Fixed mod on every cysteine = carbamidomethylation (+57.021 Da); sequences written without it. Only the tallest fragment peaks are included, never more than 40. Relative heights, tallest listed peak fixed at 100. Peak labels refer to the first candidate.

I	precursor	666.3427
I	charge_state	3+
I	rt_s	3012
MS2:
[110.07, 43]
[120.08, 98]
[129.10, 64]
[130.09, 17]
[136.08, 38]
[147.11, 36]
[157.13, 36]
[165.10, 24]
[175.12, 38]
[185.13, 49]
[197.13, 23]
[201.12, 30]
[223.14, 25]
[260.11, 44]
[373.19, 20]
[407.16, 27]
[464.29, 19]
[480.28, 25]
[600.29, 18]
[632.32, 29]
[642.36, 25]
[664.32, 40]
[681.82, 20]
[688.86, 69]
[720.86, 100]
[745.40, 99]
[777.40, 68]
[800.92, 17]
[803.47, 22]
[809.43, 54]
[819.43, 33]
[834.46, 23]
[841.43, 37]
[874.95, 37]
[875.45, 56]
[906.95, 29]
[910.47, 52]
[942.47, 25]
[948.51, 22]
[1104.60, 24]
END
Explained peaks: [(720.86, "y12++"), (745.40, "y13-CH4SO++"), (688.86, "y12-CH4SO++"), (777.40, "y13++"), (875.45, "y15-CH4SO++ iso1"), (809.43, "y14-CH4SO++"), (910.47, "y16-CH4SO++"), (185.13, "b2"), (260.11, "internal-AGM"), (664.32, "y11++"), (136.08, "Imm-Y"), (175.12, "y1"), (874.95, "y15-CH4SO++"), (841.43, "y14++"), (157.13, "a2"), (906.95, "y15++"), (632.32, "y11-CH4SO++"), (942.47, "y16++"), (373.19, "internal-MQI"), (600.29, "y10++")]
Peptide: LAMQIIQM[Oxidation]AGMYLGERR
Reliability: 65%
Competing matches: LAMQIIQMAGM[Oxidation]YLGERR, 35%
Observed mass: 1996.006 Da

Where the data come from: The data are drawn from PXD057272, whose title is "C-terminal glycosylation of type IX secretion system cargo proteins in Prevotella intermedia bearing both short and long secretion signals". Sampled organism(s): Prevotella intermedia ATCC 25611 = DSM 20706. The sample: strain: ATCC 25611; medium: brain-heart infusion and tryptic soy broth with hemin, vitamin K and cysteine; time: 24 h growth. Proteins were proteolysed with trypsin. Mass spectrometer: Orbitrap Fusion Lumos.